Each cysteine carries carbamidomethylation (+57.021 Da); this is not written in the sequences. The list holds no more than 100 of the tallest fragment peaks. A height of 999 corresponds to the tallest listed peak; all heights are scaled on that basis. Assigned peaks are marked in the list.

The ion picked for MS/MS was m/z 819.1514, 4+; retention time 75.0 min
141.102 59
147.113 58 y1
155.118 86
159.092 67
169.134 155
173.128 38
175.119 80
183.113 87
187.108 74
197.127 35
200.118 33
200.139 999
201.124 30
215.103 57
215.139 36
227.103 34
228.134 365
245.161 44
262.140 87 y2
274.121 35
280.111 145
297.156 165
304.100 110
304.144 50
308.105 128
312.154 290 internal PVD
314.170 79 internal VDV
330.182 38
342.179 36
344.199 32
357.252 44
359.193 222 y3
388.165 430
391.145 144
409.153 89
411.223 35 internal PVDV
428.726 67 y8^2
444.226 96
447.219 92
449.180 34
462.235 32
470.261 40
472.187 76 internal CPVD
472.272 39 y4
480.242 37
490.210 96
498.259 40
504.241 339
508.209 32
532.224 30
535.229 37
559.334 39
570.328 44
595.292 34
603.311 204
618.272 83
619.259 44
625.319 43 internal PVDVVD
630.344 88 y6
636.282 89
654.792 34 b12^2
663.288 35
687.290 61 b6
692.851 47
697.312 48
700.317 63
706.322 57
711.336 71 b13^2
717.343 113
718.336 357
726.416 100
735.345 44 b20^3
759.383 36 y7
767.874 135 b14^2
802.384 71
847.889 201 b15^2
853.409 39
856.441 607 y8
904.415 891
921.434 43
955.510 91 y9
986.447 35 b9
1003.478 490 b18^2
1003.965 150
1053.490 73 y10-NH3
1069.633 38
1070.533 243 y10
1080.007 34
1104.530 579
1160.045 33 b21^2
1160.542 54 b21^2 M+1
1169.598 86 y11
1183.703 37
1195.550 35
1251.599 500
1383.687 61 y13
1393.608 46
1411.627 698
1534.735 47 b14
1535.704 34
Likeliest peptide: TCRGPDGELHANLLCPVDVVDVPEGTLPDK
ID confidence: firm
Also possible: n/a
Mods: only the fixed ones
Molecular formula: C139H225N39O48S2
Theoretical neutral mass: 3272.5806 Da
Precursor error: -1.2 ppm
Explained intensity: 28%
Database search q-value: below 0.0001
Protein: Iduronate 2-sulfatase (IDS, A0AAA9SE69)
Location: 167-196
Species: Bos taurus
Observed mass: 3272.576 Da
Residues whose order the peaks leave open: T1-D6, G7-L9, H10-N12, P16-V17, G25-T26
Probable second peptide in the scan: NICFTVWDVGGQDK/2 at m/z 819.88, with b2 228.13, b3 388.17, y4 447.22, y5 504.24, b4 535.23, y6 603.31, b5 636.28, y7 718.34, y8 904.42, b7 921.43, y10 1104.53, y11 1251.60, y12 1411.63

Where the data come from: Organism of origin: Bos taurus. Sample conditions: material: anterior pituitary; time: 21 weeks of age. Proteins were subjected to digestion with trypsin. Instrument and fragmentation method: Q Exactive HF, HCD.